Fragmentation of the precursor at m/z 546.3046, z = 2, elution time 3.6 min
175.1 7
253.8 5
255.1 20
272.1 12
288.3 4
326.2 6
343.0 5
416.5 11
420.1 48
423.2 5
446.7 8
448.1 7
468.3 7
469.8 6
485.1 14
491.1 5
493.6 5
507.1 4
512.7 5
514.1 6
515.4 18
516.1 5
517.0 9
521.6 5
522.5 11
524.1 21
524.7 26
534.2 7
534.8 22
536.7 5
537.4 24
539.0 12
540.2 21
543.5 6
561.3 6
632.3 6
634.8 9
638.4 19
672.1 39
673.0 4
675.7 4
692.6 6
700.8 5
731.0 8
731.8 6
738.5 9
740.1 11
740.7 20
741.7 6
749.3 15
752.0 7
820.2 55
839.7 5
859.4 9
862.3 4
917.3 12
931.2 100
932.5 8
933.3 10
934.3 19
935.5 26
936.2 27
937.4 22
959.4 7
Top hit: [iTRAQ8plex]-DETVAPR
P(correct): 0.90
Mods: an iTRAQ 8-plex tag on the N-terminus
Formula: C39[13C]7H78N13[15N]O16
Error: +1.9 ppm
Explained intensity: 29%
Assignments:
| m/z | ion |
|---|---|
| 175.1 | y1 |
| 255.1 | y2-17 |
| 272.1 | y2 |
| 343.0 | y3 |
| 420.1 | b1 |
| 537.4 | prec-18^2 |
| 632.3 | b3-18 |
| 672.1 | y6 |
| 673.0 | y6 isotope |
| 749.3 | b4 |
| 820.2 | b5 |
| 917.3 | b6 |

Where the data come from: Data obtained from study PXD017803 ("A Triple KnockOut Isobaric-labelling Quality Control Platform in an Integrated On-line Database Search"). Sample species: Saccharomyces cerevisiae. Proteins were proteolysed with trypsin. MS/MS fragmentation: CID. Fragment m/z values are accurate only to about 0.5.